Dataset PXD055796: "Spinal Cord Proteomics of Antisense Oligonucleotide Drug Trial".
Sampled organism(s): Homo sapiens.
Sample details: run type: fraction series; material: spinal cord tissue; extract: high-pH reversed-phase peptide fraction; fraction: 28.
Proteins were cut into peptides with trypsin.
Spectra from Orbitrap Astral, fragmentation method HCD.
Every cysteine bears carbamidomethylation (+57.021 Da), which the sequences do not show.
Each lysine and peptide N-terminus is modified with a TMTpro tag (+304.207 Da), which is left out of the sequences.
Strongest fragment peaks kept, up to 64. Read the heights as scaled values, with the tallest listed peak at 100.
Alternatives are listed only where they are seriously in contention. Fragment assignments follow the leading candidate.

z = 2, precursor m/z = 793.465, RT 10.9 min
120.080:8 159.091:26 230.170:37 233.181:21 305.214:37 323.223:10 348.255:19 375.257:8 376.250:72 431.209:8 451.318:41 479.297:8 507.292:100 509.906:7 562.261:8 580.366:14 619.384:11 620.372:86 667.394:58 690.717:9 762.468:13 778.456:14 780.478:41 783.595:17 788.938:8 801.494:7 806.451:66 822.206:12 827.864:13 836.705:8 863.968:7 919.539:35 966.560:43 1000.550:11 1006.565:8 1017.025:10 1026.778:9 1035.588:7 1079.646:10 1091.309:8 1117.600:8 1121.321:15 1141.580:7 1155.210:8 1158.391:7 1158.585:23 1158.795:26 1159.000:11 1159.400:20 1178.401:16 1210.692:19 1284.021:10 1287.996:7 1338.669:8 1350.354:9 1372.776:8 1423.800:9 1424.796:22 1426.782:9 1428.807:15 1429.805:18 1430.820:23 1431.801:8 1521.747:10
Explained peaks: 451.318 (y(1) +K), 580.366 (y(2) +E), 667.394 (y(3) +S), 780.478 (y(4) +L), 966.560 (y(5) +W), 1079.646 (y(6) +L), 1210.692 (y(7) +M), 376.250 (b(1) +A), 507.292 (b(2) +M), 620.372 (b(3) +L), 806.451 (b(4) +W), 919.539 (b(5) +L), 1006.565 (b(6) +S), 762.468 (y(4)-H2O), 1117.600 (b(7)-H2O), 348.255 (a(1)), 479.297 (a(2)), 778.456 (a(4)), 431.209 (internal MLW), 159.091 (immonium W), 305.214 (intact tag)
Proposed sequence: AMLWLSEK
Est. probability: 99%
Calculated monoisotopic mass: 1584.9195 Da
Intensity explained: 58%
Backbone bonds with an ion: 7 of 7
Protein match: ATP-dependent 6-phosphofructokinase, liver type (PFKL, P17858)
Location: 682-689
Organism: Homo sapiens